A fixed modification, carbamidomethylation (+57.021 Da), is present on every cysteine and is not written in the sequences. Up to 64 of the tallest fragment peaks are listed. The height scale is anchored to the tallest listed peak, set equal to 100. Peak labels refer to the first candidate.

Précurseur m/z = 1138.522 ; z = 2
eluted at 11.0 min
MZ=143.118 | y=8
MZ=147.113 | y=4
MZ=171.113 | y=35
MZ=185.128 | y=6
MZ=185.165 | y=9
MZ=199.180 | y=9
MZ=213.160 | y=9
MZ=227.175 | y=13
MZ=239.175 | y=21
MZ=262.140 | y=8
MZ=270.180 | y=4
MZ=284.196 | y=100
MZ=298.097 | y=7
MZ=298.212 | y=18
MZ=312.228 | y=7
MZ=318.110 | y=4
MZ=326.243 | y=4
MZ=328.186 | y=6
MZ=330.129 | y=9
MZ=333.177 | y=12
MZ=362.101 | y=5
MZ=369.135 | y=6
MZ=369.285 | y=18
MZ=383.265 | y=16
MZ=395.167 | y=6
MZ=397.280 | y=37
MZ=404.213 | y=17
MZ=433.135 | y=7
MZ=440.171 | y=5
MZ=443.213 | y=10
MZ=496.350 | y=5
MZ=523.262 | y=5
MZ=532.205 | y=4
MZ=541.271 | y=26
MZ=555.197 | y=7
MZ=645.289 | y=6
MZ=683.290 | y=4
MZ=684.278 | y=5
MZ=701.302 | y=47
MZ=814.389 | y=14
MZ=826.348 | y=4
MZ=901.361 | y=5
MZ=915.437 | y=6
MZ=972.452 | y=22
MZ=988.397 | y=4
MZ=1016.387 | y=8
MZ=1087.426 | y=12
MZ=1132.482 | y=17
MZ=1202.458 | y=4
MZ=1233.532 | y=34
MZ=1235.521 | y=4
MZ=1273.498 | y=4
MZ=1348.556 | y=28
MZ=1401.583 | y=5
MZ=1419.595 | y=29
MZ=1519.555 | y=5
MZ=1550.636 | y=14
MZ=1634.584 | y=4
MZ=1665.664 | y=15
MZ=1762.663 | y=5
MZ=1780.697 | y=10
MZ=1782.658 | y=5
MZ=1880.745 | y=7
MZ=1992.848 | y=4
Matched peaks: 147.11 -> y1, 262.14 -> y2, 333.18 -> y3, 404.21 -> y4, 541.27 -> y5, 701.30 -> y6, 814.39 -> y7, 915.44 -> y8, 972.45 -> y9, 1132.48 -> y10, 1233.53 -> y11, 1348.56 -> y12, 1419.60 -> y13, 1550.64 -> y14, 1665.66 -> y15, 1780.70 -> y16, 1992.85 -> y18, 171.11 -> b2, 284.20 -> b3, 397.28 -> b4, 496.35 -> b5, 523.26 -> y5-H2O, 683.29 -> y6-H2O, 684.28 -> y6-NH3, 1401.58 -> y13-H2O, 143.12 -> a2, 369.29 -> a4, 185.13 -> int AI, 185.17 -> int LV-CO, 199.18 -> int IL-CO, 213.16 -> int LV, 227.18 -> int IL, 298.10 -> int CH, 298.21 -> int AIL, 318.11 -> int DMA, 326.24 -> int ILV, 328.19 -> int LVD, 330.13 -> int VDD, 362.10 -> int DDM, 369.14 -> int CHA, 395.17 -> int HAAD, 433.14 -> int DDMA, 440.17 -> int CHAA, 443.21 -> int LVDD
Possible sequences:
* VAILVDDMADTCGTICHAADK, very strong
Formula: C93H154N26O34S3
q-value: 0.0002
Order not shown by the fragments: V1-A2

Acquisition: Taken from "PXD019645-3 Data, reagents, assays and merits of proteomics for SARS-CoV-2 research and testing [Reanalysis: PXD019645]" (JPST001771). Cell lysates digested, peptides fractionated into many fractions (possibly stable isotope labelled), analysed by LC-MS/MS on an Orbitrap Fusion Lumos; reanalysed with MaxQuant. Experimental condition: material: cells. Digestion enzyme: trypsin. Analysis was carried out on Orbitrap Fusion Lumos.